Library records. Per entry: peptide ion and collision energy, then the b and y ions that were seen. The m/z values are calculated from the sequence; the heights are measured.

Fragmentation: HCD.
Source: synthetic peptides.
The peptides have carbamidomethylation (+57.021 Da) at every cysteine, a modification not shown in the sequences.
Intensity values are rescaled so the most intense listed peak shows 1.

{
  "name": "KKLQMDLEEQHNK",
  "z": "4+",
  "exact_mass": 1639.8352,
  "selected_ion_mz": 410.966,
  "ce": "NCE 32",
  "peak_list": {"129.10": [1.00, "b2(2+)"], "147.11": [0.33, "y1"], "199.61": [0.17, "y3(2+)"], "257.20": [0.08, "b2"], "261.16": [0.96, "y2"], "263.64": [0.08, "y4(2+)"], "328.16": [0.09, "y5(2+)"], "370.28": [0.12, "b3"], "372.71": [0.21, "b6(2+)"], "392.68": [0.25, "y6(2+)"], "398.21": [0.92, "y3"], "429.25": [0.07, "b7(2+)"], "449.22": [0.42, "y7(2+)"], "498.34": [0.08, "b4"], "504.92": [0.10, "y12(3+)"], "506.74": [0.38, "y8(2+)"], "526.27": [0.21, "y4"], "572.26": [0.09, "y9(2+)"], "629.38": [0.06, "b5"], "655.32": [0.63, "y5"], "744.41": [0.13, "b6"], "784.36": [0.82, "y6"], "857.49": [0.04, "b7"], "897.44": [0.10, "y7"], "986.53": [0.04, "b8"], "1012.47": [0.12, "y8"]}
}

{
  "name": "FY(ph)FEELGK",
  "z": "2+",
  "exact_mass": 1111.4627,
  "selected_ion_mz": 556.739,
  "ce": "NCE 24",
  "peak_list": {"147.11": [0.11, "y1"], "204.13": [0.29, "y2"], "317.22": [0.24, "y3"], "391.11": [0.82, "b2"], "446.26": [0.15, "y4"], "538.17": [0.14, "b3"], "575.30": [0.16, "y5"], "667.22": [0.14, "b4"], "722.37": [1.00, "y6"], "796.26": [0.18, "b5"], "909.34": [0.07, "b6"], "965.40": [0.44, "y7"]}
}

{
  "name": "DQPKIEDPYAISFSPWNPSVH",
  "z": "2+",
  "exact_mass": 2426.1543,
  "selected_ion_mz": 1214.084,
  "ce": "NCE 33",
  "peak_list": {"156.08": [0.77, "y1"], "244.09": [0.25, "b2"], "255.15": [0.20, "y2"], "341.15": [0.04, "b3"], "342.18": [0.07, "y3"], "439.23": [1.00, "y4"], "553.27": [0.19, "y5"], "579.27": [0.02, "y10(2+)"], "582.32": [0.28, "b5"], "679.34": [0.02, "b12(2+)"], "711.37": [0.13, "b6"], "739.35": [0.03, "y6"], "826.39": [0.30, "b7"], "836.40": [0.30, "y7"], "923.44": [0.13, "y8"], "1070.51": [0.04, "y9"], "1086.51": [0.02, "b9"], "1092.54": [0.07, "y19(2+)"], "1157.54": [0.16, "y10"], "1270.62": [0.07, "y11"], "1341.66": [0.02, "y12"]}
}

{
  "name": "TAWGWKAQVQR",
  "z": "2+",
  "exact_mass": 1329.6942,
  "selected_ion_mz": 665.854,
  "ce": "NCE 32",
  "peak_list": {"173.09": [0.15, "b2"], "175.12": [0.19, "y1"], "303.18": [0.10, "y2"], "359.17": [0.08, "b3"], "365.22": [0.10, "y6(2+)"], "402.25": [0.10, "y3"], "416.19": [0.30, "b4"], "458.26": [0.11, "y7(2+)"], "486.77": [0.29, "y8(2+)"], "530.30": [0.21, "y4"], "579.81": [1.00, "y9(2+)"], "601.34": [0.85, "y5"], "615.33": [0.23, "y10(2+)"], "729.44": [0.68, "y6"], "801.40": [0.04, "b7"], "915.52": [0.28, "y7"], "929.46": [0.02, "b8"], "972.54": [0.72, "y8"], "1028.53": [0.02, "b9"], "1156.59": [0.01, "b10"], "1158.62": [0.17, "y9"]}
}

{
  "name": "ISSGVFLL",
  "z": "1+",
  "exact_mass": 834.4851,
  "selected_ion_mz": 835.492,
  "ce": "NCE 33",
  "peak_list": {"201.12": [0.28, "b2"], "245.19": [0.31, "y2"], "288.16": [0.04, "b3"], "345.18": [0.49, "b4"], "392.25": [0.18, "y3"], "444.25": [0.82, "b5"], "491.32": [0.02, "y4"], "591.31": [1.00, "b6"], "635.38": [0.03, "y6"], "704.40": [0.25, "b7"]}
}

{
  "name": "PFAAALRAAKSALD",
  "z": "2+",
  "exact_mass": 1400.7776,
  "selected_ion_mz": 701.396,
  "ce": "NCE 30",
  "peak_list": {"134.04": [0.11, "y1"], "245.13": [0.54, "b2"], "247.13": [0.32, "y2"], "316.17": [0.68, "b3"], "387.20": [0.29, "b4"], "499.30": [0.27, "b10(2+)"], "533.29": [0.15, "y5"], "542.82": [0.54, "b11(2+)"], "578.34": [0.63, "b12(2+)"], "634.88": [1.00, "b13(2+)"], "652.87": [0.17, "y13(2+)"], "831.47": [0.21, "y8"], "869.50": [0.43, "b9"], "997.59": [0.38, "b10"], "1015.59": [0.21, "y10"], "1086.63": [0.26, "y11"], "1157.66": [0.35, "y12"], "1304.73": [0.22, "y13"]}
}

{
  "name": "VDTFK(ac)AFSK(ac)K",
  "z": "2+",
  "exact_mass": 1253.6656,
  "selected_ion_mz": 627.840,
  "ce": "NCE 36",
  "peak_list": {"147.11": [0.17, "y1"], "215.10": [0.45, "b2"], "316.15": [0.22, "b3"], "317.22": [0.45, "y2"], "396.73": [0.08, "y6(2+)"], "404.25": [0.66, "y3"], "470.27": [0.05, "y7(2+)"], "551.32": [0.58, "y4"], "622.36": [1.00, "y5"], "792.46": [0.75, "y6"], "939.53": [0.27, "y7"], "1040.58": [0.15, "y8"], "1155.60": [0.13, "y9"]}
}

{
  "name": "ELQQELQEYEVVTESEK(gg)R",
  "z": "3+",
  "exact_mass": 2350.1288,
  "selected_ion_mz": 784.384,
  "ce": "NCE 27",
  "peak_list": {"175.12": [0.05, "y1"], "243.13": [0.05, "b2"], "371.19": [0.15, "b3"], "417.26": [0.11, "y2"], "432.21": [0.10, "y6(2+)"], "481.75": [0.08, "y7(2+)"], "499.25": [0.06, "b4"], "531.28": [0.03, "y8(2+)"], "546.30": [0.07, "y3"], "595.80": [0.02, "y9(2+)"], "628.29": [0.12, "b5"], "633.33": [0.36, "y4"], "677.34": [0.04, "y10(2+)"], "741.38": [0.08, "b6"], "741.86": [0.05, "y11(2+)"], "762.37": [0.40, "y5"], "805.89": [0.11, "y12(2+)"], "862.43": [0.16, "y13(2+)"], "863.42": [1.00, "y6"], "869.44": [0.06, "b7"], "926.95": [0.10, "y14(2+)"], "962.49": [0.56, "y7"], "990.98": [0.12, "y15(2+)"], "998.48": [0.14, "b8"], "1055.01": [0.04, "y16(2+)"], "1061.56": [0.23, "y8"], "1161.54": [0.04, "b9"], "1190.60": [0.15, "y9"], "1290.58": [0.09, "b10"], "1353.66": [0.09, "y10"], "1389.65": [0.02, "b11"], "1482.71": [0.06, "y11"], "1610.77": [0.02, "y12"]}
}

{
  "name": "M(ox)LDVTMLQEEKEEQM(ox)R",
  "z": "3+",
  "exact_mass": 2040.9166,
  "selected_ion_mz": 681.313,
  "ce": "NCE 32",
  "peak_list": {"175.12": [0.16, "y1"], "261.13": [0.68, "b2"], "376.15": [0.54, "b3"], "418.70": [0.05, "y6(2+)"], "450.21": [0.14, "y3"], "475.22": [0.13, "b4"], "483.22": [0.06, "y7(2+)"], "547.74": [0.05, "y8(2+)"], "579.26": [0.19, "y4"], "611.77": [0.18, "y9(2+)"], "668.31": [0.32, "y10(2+)"], "708.30": [0.30, "y5"], "733.83": [0.36, "y11(2+)"], "784.36": [0.77, "y12(2+)"], "833.89": [0.47, "y13(2+)"], "836.39": [0.26, "y6"], "891.41": [1.00, "y14(2+)"], "947.95": [0.23, "y15(2+)"], "948.45": [0.22, "b8"], "965.44": [0.25, "y7"], "1094.48": [0.26, "y8"], "1222.54": [0.18, "y9"], "1335.62": [0.13, "y10"]}
}

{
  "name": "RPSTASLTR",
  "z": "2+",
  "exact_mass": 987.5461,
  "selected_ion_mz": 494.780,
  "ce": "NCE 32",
  "peak_list": {"175.12": [0.68, "y1"], "407.72": [0.09, "b8(2+)"], "416.73": [0.21, "y8(2+)"], "513.28": [0.06, "b5"], "547.32": [0.06, "y5"], "600.31": [0.24, "b6"], "648.37": [0.09, "y6"], "713.39": [0.38, "b7"], "735.40": [0.15, "y7"], "814.44": [0.41, "b8"], "832.45": [1.00, "y8"]}
}

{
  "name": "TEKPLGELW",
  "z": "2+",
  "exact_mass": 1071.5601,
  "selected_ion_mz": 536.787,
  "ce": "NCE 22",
  "peak_list": {"205.10": [1.00, "y1"], "231.10": [0.20, "b2"], "318.18": [0.28, "y2"], "359.19": [0.05, "b3"], "378.20": [0.05, "b7(2+)"], "434.74": [0.13, "b8(2+)"], "569.33": [0.06, "b5"], "626.35": [0.03, "b6"], "714.38": [0.14, "y6"], "755.39": [0.35, "b7"], "842.48": [0.28, "y7"], "868.48": [0.79, "b8"], "971.52": [0.02, "y8"]}
}

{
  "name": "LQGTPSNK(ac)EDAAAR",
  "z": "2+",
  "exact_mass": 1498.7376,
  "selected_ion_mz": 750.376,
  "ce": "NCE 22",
  "peak_list": {"175.12": [0.03, "y1"], "242.15": [0.34, "b2"], "246.16": [0.03, "y2"], "299.17": [0.04, "b3"], "317.19": [0.03, "y3"], "388.23": [0.05, "y4"], "400.22": [0.43, "b4"], "503.26": [0.03, "y5"], "550.77": [0.32, "y10(2+)"], "601.29": [0.07, "y11(2+)"], "629.80": [0.20, "y12(2+)"], "632.30": [0.05, "y6"], "693.83": [0.09, "y13(2+)"], "698.35": [0.01, "b7"], "802.41": [0.04, "y7"], "868.45": [0.02, "b8"], "916.45": [0.04, "y8"], "997.49": [0.02, "b9"], "1003.48": [0.04, "y9"], "1100.53": [1.00, "y10"], "1112.52": [0.03, "b10"], "1183.56": [0.02, "b11"], "1201.58": [0.05, "y11"], "1254.60": [0.02, "b12"], "1258.60": [0.41, "y12"], "1325.63": [0.02, "b13"]}
}

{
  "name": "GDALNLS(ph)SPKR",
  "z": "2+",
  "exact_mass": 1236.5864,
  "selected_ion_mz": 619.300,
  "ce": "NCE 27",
  "peak_list": {"173.06": [0.09, "b2"], "175.12": [0.35, "y1"], "244.09": [0.99, "b3"], "357.18": [0.30, "b4"], "400.27": [0.65, "y3"], "441.22": [0.30, "y7(2+)"], "471.22": [0.16, "b5"], "497.76": [0.25, "y8(2+)"], "533.28": [0.40, "y9(2+)"], "584.30": [0.41, "b6"], "590.79": [0.12, "y10(2+)"], "654.30": [0.64, "y5"], "767.38": [0.60, "y6"], "881.42": [1.00, "y7"], "994.51": [0.22, "y8"]}
}

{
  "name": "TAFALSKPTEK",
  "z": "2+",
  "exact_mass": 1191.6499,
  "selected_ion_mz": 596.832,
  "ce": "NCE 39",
  "peak_list": {"147.11": [0.08, "y1"], "173.09": [0.43, "b2"], "276.16": [0.10, "y2"], "320.16": [0.25, "b3"], "345.20": [0.02, "y6(2+)"], "377.20": [0.10, "y3"], "391.20": [0.07, "b4"], "401.74": [0.04, "y7(2+)"], "437.26": [0.06, "y8(2+)"], "459.26": [0.02, "b9(2+)"], "474.26": [1.00, "y4"], "510.79": [0.03, "y9(2+)"], "602.35": [0.13, "y5"], "689.38": [0.34, "y6"], "802.47": [0.26, "y7"], "873.50": [0.22, "y8"], "1020.57": [0.08, "y9"]}
}